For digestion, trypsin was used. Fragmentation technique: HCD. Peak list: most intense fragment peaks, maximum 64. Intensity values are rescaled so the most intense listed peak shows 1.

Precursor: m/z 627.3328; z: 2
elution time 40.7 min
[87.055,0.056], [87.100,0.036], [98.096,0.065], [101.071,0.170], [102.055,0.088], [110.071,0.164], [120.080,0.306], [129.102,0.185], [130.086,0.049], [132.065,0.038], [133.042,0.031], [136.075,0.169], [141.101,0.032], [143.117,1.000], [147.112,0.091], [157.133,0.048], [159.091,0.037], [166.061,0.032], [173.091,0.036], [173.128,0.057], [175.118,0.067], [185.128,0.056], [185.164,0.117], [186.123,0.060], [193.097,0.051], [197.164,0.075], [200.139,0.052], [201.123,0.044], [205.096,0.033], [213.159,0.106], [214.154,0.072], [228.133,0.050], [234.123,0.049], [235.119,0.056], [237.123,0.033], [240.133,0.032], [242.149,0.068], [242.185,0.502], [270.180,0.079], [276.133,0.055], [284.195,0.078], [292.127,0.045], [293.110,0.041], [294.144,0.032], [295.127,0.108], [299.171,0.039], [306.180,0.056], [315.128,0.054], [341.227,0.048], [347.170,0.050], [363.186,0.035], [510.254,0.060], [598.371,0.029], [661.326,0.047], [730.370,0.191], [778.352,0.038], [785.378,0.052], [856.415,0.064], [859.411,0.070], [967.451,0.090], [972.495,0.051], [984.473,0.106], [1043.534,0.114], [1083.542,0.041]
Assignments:
147.112: y1
363.186: y3
510.254: y4
785.378: y6
856.415: y7
984.473: y8
1083.542: y9
270.180: b2
129.102: y1-H2O
130.086: y1-NH3
967.451: y8-NH3
143.117: a1
242.185: a2
200.139: internal VQ-CO
228.133: internal VQ
276.133: internal FQ
299.171: internal VQA
347.170: internal QAF
101.071: imm(Q)
120.080: imm(F)
Putative IDs:
- (+57.02)-LVQAFQFTDK | 0.70